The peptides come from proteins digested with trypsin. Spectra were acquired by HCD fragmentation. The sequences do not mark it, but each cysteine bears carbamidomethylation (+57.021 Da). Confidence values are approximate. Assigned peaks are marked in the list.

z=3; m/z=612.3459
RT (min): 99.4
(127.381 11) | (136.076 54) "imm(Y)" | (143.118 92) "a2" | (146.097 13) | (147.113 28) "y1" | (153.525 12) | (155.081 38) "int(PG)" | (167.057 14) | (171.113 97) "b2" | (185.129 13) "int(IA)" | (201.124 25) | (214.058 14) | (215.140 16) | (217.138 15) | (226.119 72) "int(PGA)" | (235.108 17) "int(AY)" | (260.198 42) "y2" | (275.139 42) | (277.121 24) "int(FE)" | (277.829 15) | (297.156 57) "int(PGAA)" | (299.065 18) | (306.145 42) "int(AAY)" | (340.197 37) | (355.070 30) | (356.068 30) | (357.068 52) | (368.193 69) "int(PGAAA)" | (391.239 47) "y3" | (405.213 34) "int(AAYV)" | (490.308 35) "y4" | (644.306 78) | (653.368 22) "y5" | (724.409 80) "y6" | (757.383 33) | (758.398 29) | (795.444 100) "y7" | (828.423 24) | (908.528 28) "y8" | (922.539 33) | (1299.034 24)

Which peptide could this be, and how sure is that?
1) AVLPGAAAFEIAAYVMLK	0.99

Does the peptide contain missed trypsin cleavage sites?
No site was missed.